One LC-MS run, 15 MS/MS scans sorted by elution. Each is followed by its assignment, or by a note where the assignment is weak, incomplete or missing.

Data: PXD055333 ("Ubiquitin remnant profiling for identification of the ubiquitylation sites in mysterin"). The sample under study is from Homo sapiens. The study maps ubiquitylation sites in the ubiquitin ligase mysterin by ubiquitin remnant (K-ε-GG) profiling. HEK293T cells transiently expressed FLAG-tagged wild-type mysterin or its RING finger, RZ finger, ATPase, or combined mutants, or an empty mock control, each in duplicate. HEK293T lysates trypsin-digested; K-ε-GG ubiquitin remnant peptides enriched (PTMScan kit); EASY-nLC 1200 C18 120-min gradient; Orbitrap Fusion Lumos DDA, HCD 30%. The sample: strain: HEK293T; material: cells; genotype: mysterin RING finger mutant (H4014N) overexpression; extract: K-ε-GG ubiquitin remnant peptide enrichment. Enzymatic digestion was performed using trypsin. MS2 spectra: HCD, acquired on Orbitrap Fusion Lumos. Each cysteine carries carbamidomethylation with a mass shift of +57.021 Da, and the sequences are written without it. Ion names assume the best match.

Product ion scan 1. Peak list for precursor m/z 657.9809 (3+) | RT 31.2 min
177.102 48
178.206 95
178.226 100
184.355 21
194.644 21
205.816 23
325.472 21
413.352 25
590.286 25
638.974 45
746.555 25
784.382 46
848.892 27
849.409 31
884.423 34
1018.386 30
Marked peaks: y_14++ at 884.423, y_15+++ +F at 638.974, b_13++ at 784.382, b_14++ +E at 848.892, a_2 at 177.102
Assignment: GFAEHGK(gg)QQQGREEEK (very weak); or GFAEHGKQQQGREEEK(gg) (very weak)
Measured neutral mass: 1970.921 Da

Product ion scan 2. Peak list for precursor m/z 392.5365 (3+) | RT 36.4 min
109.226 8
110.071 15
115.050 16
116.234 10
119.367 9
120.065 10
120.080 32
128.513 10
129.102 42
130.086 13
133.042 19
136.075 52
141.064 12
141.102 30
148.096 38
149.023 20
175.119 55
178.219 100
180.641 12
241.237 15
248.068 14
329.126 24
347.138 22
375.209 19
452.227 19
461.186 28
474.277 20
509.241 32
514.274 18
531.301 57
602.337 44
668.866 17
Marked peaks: y_1 +R at 175.119, y_3 +NK(gg) at 531.301, y_4 +A at 602.337, b_2 +CS at 248.068, b_3 +V at 347.138, b_4 +N at 461.186, y_3-NH3 at 514.274, b_3-H2O at 329.126, a_1 at 133.042
Assignment: CSVNLANK(gg)R (very strong)
Measured neutral mass: 1174.588 Da | Residues the ladder does not order: C1-S2, N7-K8

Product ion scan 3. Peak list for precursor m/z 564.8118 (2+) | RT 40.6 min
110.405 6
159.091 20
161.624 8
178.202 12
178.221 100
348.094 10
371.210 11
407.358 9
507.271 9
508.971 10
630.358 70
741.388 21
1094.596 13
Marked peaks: y_5 at 630.358, b_3 +LAW at 371.210, y_6-NH3 at 741.388, immonium W at 159.091
Assignment: LAWQPK(gg)SGK (strong); or LAWQPKSGK(gg) (very weak)
Measured neutral mass: 1127.609 Da | Residues the ladder does not order: L1-W3, P5-K9

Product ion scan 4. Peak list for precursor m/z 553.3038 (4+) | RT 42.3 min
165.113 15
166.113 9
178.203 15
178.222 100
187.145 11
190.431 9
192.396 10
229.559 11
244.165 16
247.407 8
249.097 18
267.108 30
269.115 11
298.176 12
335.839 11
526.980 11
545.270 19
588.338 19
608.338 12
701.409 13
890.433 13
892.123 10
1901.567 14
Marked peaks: y_2 +PK at 244.165, y_5 +DTK at 588.338, y_6 +L at 701.409, b_2 +EH at 267.108, b_2-H2O at 249.097, internal-PTV at 298.176
Assignment: EHPTVVPSHK(gg)SPVLDTKPK (weak)
Measured neutral mass: 2209.186 Da

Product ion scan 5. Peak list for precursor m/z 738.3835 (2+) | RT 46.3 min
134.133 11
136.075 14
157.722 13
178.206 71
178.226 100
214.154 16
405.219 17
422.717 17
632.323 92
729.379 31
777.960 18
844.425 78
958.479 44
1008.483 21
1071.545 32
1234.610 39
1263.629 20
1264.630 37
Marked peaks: y_7 at 844.425, y_7++ at 422.717, y_8 +N at 958.479, y_9 +L at 1071.545, y_10 +Y at 1234.610, b_3 +QLY at 405.219, b_6 +LNP at 729.379, a_2 at 214.154, immonium Y at 136.075
Assignment: QLYLNPK(gg)GDSAR (strong)
Measured neutral mass: 1474.752 Da | Residues the ladder does not order: Q1-L2, K7-R12

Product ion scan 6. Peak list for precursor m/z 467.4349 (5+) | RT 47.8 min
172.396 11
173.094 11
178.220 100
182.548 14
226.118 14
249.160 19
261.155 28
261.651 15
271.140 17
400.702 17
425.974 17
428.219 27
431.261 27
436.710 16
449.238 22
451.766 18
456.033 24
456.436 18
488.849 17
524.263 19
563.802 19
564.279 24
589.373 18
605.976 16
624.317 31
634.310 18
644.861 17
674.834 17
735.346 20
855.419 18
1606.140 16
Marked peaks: y_2 +NK at 261.155, y_4 +AV at 431.261, y_8 at 855.419, y_8++ at 428.219, y_12++ at 624.317, y_13++ +T at 674.834, b_5 at 735.346, b_6++ +H at 436.710
Assignment: FK(gg)MDVHITPGTHASEHAVNK (strong)
Measured neutral mass: 2332.138 Da | Residues the ladder does not order: F1-V5, P9-H12, A13-H16, A17-V18, N19-K20

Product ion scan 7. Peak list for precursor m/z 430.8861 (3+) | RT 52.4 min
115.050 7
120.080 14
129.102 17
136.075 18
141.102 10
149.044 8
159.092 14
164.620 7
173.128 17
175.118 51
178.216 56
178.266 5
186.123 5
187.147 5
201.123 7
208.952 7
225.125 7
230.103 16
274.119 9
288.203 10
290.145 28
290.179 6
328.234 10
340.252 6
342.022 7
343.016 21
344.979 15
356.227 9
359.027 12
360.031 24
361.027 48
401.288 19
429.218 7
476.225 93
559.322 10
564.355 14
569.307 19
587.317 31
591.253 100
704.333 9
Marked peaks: y_1 +R at 175.118, y_2 +D at 290.145, y_3 +W at 476.225, y_4 +D at 591.253, y_5 +L at 704.333, b_2 +K(gg)L at 356.227, b_5 +GSS at 587.317, y_3-NH3++ at 230.103, b_5-H2O at 569.307, a_2 at 328.234, a_5 at 559.322, internal-SL-CO at 173.128, internal-SL at 201.123, immonium W at 159.092
Assignment: K(gg)LGSSLDWDR (very strong)
Measured neutral mass: 1289.636 Da | Residues the ladder does not order: K1-L2, G3-S5

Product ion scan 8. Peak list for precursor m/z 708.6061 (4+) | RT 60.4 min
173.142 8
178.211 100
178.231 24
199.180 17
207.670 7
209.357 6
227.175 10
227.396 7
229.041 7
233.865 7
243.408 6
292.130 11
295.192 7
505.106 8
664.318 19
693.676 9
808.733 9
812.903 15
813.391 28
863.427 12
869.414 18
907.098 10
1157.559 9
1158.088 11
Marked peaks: y_14++ at 812.903, y_15++ +T at 863.427, y_19++ at 1157.559, b_2 +IL at 227.175, a_2 at 199.180
Assignment: ILYQSMQK(gg)TPSEALWKPTHEDSK (weak)
Measured neutral mass: 2830.395 Da

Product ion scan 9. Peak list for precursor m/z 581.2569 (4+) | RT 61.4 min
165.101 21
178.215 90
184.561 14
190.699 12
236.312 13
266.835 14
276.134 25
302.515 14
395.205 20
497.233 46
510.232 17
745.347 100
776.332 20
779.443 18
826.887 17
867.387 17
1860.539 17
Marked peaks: y_3 +YGR at 395.205, y_6 +HED at 776.332, y_11++ at 745.347, y_11+++ at 497.233, b_2 +FQ at 276.134, b_4 +FS at 510.232
Assignment: FQFSCYPK(gg)CTLHEDYGR (strong)
Measured neutral mass: 2320.998 Da | Residues the ladder does not order: F1-Q2, F3-S4, C5-Y6, P7-L11, H12-D14, Y15-R17

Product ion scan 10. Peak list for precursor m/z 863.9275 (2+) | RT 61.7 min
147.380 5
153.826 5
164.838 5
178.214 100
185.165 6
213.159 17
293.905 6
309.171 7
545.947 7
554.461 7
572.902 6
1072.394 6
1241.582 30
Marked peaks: y_10 at 1241.582, b_2 +LV at 213.159, a_2 at 185.165
Assignment: LVICPDEGFYK(gg)SGK (weak); or LVICPDEGFYKSGK(gg) (very weak)
Measured neutral mass: 1725.840 Da

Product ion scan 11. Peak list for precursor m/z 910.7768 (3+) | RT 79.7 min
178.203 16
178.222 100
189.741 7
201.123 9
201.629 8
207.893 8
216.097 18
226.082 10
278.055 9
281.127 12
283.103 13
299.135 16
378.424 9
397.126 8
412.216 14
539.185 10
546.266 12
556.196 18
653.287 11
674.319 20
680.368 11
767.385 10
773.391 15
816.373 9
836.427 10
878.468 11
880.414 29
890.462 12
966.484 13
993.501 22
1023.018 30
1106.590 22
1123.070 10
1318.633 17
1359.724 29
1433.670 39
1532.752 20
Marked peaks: y_4 at 546.266, y_5 +Q at 674.319, y_6 +V at 773.391, y_10 at 1318.633, y_11 +D at 1433.670, y_12 +V at 1532.752, b_2-H2O at 226.082, b_3-H2O at 283.103, b_6-H2O at 556.196, a_2 at 216.097
Assignment: ENGADSILDLGLVDSSEK(gg)VQQENR (strong)
Measured neutral mass: 2729.309 Da | Residues the ladder does not order: E1-L12, S15-K18, Q21-R24

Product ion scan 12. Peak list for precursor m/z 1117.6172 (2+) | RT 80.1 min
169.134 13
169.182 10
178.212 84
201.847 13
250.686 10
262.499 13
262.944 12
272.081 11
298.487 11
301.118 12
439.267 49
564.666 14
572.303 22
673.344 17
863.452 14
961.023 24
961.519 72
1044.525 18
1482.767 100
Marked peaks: y_5 at 572.303, y_6 +T at 673.344, y_9 +EIE at 1044.525, y_13 at 1482.767, y_16++ +PVK(gg) at 961.023, internal-PVK(gg) at 439.267
Assignment: SLLPVK(gg)PVEIEIETPEQAK (strong)
Measured neutral mass: 2233.220 Da | Residues the ladder does not order: S1-L3, P4-K6, P7-I10, E11-E13, P15-K19

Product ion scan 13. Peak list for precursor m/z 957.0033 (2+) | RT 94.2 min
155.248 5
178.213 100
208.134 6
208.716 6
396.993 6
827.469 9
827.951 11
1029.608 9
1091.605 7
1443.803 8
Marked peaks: y_8 at 1029.608, y_12 at 1443.803, y_14++ +PI at 827.469
Assignment: DGSPIADDLLEK(gg)LVASR (weak)
Measured neutral mass: 1911.992 Da

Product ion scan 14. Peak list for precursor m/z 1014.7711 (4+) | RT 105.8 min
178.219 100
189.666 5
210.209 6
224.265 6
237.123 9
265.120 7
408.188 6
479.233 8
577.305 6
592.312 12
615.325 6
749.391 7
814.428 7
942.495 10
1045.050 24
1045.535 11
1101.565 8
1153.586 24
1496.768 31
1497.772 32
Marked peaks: y_5 at 615.325, y_8 +PMV at 942.495, y_10 +PN at 1153.586, y_10++ at 577.305, y_13 +PFV at 1496.768, b_2 +TY at 265.120, a_2 at 237.123, internal-PFYA at 479.233, internal-PFYAL at 592.312, y_13 13C at 1497.772
Assignment: TYLETK(gg)GAALSQTTEFLPFYALPFVPNPMVHPSFK (weak)
Measured neutral mass: 4055.055 Da

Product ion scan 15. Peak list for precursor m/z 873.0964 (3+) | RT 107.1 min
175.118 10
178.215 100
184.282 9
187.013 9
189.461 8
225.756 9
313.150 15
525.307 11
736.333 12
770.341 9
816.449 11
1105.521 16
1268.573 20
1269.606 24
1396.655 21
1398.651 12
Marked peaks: y_1 +R at 175.118, y_7 at 816.449, y_9 +EC at 1105.521, y_10 +Y at 1268.573, y_11 +Q at 1396.655, b_4-H2O at 313.150, b_6-H2O at 525.307
Assignment: SAATVLAYAMK(gg)QYECSLEQALR (weak)
Measured neutral mass: 2616.267 Da